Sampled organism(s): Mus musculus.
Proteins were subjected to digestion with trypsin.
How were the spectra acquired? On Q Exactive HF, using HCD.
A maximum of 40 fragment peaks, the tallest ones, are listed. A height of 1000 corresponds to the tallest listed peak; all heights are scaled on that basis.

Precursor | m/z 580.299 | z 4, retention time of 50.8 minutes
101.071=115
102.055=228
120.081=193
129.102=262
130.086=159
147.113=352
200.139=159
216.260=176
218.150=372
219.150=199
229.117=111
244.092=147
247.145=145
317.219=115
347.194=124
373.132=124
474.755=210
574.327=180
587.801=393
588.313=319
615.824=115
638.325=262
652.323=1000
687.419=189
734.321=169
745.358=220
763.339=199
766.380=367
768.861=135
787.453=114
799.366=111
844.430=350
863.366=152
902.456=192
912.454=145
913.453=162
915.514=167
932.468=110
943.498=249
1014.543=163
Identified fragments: b11++ 652.323, b10++ 587.801, b13++ 766.380, y1 147.113, y1-H2O 129.102, imm. E 102.055, b8++ 474.755, y8 902.456, y1-NH3 130.086, y3 347.194, imm. Q 101.071
Hits:
* GRVRQYTSPEEIDAQLQAEK (90%)
Mods: none; Elemental formula: C98H160N30O35; Intensity explained: 39%; Backbone bonds with an ion: 7 of 19; Protein's organism: Mus musculus